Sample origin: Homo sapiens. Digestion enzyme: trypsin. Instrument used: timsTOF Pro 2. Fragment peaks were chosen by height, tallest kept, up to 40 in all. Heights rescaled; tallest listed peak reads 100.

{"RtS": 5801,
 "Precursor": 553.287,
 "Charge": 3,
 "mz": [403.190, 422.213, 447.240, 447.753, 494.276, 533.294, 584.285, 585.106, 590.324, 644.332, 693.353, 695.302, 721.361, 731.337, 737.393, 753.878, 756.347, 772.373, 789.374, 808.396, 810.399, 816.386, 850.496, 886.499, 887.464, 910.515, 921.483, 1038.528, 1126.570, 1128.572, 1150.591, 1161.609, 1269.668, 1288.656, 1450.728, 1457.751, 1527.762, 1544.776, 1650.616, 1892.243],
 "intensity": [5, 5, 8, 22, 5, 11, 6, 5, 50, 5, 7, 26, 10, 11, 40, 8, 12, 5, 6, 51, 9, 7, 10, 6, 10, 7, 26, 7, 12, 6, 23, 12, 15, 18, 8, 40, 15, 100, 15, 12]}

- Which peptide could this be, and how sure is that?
  LSGLHGQDLFGIWSK, probable

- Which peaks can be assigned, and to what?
  403.190 -> y3-NH3, 590.324 -> y5, 644.332 -> y11++, 737.393 -> y6, 808.396 -> b8, 850.496 -> y7, 921.483 -> b9, 1150.591 -> y10, 1457.751 -> y13, 1527.762 -> y14-NH3, 1544.776 -> y14

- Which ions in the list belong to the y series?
  y5, y6, y7, y10, y11, y13 and y14.

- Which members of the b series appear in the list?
  b8 and b9.

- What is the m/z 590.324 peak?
  Ion y5 is the peak at m/z 590.324: the last 5 residues (GIWSK), charge 1+.